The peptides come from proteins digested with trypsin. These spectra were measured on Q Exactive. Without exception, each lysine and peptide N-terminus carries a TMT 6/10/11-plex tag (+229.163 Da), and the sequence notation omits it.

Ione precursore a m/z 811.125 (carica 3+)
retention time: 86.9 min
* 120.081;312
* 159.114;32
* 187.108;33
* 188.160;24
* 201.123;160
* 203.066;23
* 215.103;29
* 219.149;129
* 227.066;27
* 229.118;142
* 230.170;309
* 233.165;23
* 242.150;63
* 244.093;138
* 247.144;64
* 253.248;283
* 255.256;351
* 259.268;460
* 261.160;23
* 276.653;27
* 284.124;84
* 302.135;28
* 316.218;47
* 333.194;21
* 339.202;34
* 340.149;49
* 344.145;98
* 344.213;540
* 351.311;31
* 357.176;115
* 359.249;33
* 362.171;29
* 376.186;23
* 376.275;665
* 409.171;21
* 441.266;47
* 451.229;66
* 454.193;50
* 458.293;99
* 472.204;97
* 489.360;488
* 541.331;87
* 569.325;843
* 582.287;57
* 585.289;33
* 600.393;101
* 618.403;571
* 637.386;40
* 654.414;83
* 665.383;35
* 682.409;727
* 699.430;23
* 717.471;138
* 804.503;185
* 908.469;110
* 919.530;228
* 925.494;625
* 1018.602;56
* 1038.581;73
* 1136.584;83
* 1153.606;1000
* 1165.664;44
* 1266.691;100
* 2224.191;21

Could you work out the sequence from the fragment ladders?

Precursor: m/z 811.125; charge: 3+; neutral mass: 2430.353 Da.

y series (read from the C-terminus; start 19.018, water plus a proton):
y1 376.275: +357.257 = K(+229.16)
y2 489.360: +113.085 = L/I
y3 618.403: +129.043 = E
y4 717.471: +99.068 = V
y5 804.503: +87.032 = S
y6 919.530: +115.027 = a mass that would fit D
y7 1018.602: +99.072 = V
y8 1165.664: +147.062 = F
Delta (MH+ - last y): 1265.70 = unidentified residues

From the N-terminus, the b series, with one proton (1.007) as its origin:
b1 344.213: +343.206 = N with the terminal +229.16
b2 441.266: +97.053 = P
b3 569.325: +128.059 = Q
b4 682.409: +113.084 = L/I
b6 925.494: +243.085 = tentatively D + Q, or E + N, or G + W, order unknown
b7 1038.581: +113.087 = L/I
b8 1153.606: +115.025 = D
b9 1266.691: +113.085 = L/I

Putting the steps together: NPQL[gap 243.085]LDLFV[gap 115.027]SVELK. This is not a full sequence. Any L could be I.

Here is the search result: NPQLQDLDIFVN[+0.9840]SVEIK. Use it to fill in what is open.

QD weighs 243.086, for the gap of 243.085.
N[+0.9840] weighs 115.027, for the gap of 115.027.
Peptide mass: 2430.341 Da (calculated).

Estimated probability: 99%
Fragment matches:
120.081 imm(F)
159.114 int. SV-CO
187.108 int. SV
201.123 int. DL-CO
203.066 int. N[+0.9840]S
215.103 int. VN[+0.9840]
219.149 int. FV-CO
229.118 int. DL
230.170 cleaved tag
233.165 int. IF-CO
242.150 int. QL
244.093 int. QD
247.144 int. FV
261.160 int. IF
284.124 int. VN[+0.9840]S-H2O
302.135 int. VN[+0.9840]S
316.218 a1
339.202 int. PQL
344.145 int. DLD
344.213 b1
357.176 int. LQD
359.249 y1-NH3
362.171 int. FVN[+0.9840]
376.186 int. DIF
376.275 y1
441.266 b2
472.204 int. QDLD
489.360 y2
541.331 a3
569.325 b3
582.287 int. PQLQD
600.393 y3-H2O
618.403 y3
654.414 a4
665.383 b4-NH3
682.409 b4
717.471 y4
804.503 y5
908.469 b6-NH3
919.530 y6
925.494 b6
1018.602 y7
1038.581 b7
1136.584 b8-NH3
1153.606 b8
1165.664 y8
1266.691 b9